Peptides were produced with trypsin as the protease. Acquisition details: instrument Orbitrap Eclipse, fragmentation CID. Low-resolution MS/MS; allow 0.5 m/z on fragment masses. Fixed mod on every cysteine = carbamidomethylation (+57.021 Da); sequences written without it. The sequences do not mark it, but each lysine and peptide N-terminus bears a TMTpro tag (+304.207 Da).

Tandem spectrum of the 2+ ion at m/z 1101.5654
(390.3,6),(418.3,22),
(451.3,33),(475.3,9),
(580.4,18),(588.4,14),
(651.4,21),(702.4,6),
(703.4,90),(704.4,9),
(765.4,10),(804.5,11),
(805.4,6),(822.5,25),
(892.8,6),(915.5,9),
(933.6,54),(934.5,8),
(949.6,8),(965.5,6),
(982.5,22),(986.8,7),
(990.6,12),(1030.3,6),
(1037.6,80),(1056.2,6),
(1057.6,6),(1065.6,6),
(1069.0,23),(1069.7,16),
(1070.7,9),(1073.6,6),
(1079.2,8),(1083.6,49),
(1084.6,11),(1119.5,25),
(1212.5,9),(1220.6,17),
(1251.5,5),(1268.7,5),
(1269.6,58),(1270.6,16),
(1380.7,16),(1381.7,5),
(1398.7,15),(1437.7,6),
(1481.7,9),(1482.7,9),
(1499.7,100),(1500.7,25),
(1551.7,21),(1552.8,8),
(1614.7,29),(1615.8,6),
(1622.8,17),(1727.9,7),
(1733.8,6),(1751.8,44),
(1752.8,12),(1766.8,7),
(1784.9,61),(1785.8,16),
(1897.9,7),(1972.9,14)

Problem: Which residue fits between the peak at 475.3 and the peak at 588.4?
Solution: With a residue mass of 113.1, leucine or isoleucine (L/I) matches the gap of 113.1.

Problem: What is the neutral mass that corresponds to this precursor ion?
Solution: 2201.116 Da [(m/z − 1.00728) × 2].

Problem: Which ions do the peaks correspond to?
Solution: 390.3 a1, 418.3 b1, 451.3 y1, 475.3 b2, 580.4 y2, 588.4 b3, 651.4 y3, 703.4 b4, 704.4 b4 iso1, 765.4 y4, 804.5 b5, 822.5 y5, 892.8 y14^2, 915.5 b6-H2O, 933.6 b6, 934.5 b6 iso1, 965.5 y6-NH3, 982.5 y6, 990.6 b7, 1065.6 y7-H2O, 1083.6 y7, 1084.6 y7 iso1, 1119.5 b8, 1212.5 y8, 1220.6 b9, 1251.5 y9-H2O, 1269.6 y9, 1270.6 y9 iso1, 1380.7 b10, 1398.7 y10, 1437.7 b11, 1481.7 y11-H2O, 1482.7 y11-NH3, 1499.7 y11, 1500.7 y11 iso1, 1551.7 b12, 1552.8 b12 iso1, 1614.7 y12, 1615.8 y12 iso1, 1622.8 b13, 1727.9 y13, 1733.8 b14-H2O, 1751.8 b14, 1752.8 b14 iso1, 1766.8 y14-H2O, 1784.9 y14, 1785.8 y14 iso1

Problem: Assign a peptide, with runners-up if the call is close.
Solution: IGLDTEGETCGNAEK, probability 99%

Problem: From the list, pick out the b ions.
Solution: b1, b2, b3, b4, b5, b6, b7, b8, b9, b10, b11, b12, b13 and b14.

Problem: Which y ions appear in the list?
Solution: y1, y2, y3, y4, y5, y6, y7, y8, y9, y10, y11, y12, y13 and y14.

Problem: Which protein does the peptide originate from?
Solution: Uroporphyrinogen-III synthase (Mgu, P10746), residues 110 to 124.